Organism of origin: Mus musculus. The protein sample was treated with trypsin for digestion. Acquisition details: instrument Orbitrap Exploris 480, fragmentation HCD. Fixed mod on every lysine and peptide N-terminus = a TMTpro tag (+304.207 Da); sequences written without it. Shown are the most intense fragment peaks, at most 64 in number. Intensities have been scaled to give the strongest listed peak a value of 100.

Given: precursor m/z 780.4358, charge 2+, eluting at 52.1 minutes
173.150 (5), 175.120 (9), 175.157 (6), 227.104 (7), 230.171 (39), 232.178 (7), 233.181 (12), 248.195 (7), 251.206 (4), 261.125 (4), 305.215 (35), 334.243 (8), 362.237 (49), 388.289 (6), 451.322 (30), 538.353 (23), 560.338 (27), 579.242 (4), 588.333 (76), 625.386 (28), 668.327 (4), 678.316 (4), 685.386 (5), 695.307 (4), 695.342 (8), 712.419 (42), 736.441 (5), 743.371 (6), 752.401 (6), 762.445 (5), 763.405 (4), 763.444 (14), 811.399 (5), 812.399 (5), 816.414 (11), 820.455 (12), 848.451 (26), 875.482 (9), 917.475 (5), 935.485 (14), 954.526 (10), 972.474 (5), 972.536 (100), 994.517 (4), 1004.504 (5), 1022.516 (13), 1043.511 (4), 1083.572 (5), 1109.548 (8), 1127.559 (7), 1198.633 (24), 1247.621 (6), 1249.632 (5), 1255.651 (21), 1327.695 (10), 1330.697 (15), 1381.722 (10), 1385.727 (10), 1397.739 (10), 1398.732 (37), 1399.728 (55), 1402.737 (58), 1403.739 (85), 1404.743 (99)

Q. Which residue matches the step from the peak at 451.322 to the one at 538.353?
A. Gap of 87.031 observed, consistent with residue mass 87.032 for serine (S).

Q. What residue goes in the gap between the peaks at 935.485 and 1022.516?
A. Subtraction gives 87.031, which matches the residue mass of serine (S) (87.032).

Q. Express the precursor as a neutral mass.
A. 1558.857 Da, found by subtracting 1.00728 from the m/z and multiplying the difference by 2.

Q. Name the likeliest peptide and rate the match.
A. GPEPYSSSK
How sure: near certain, 99%

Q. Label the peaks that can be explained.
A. 227.10 int PE, 261.13 int PY, 305.22 intact tag, 334.24 a1, 362.24 b1, 451.32 y1, 538.35 y2, 560.34 a3, 588.33 b3, 625.39 y3, 685.39 b4, 712.42 y4, 820.46 a5, 848.45 b5, 875.48 y5, 917.48 b6-H2O, 935.49 b6, 954.53 y6-H2O, 972.54 y6, 994.52 a7, 1004.50 b7-H2O, 1022.52 b7, 1083.57 y7-H2O, 1109.55 b8, 1198.63 y8

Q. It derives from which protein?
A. 3-keto-steroid reductase/17-beta-hydroxysteroid dehydrogenase 7 (Hsd17b7, O88736), residues 189 to 197.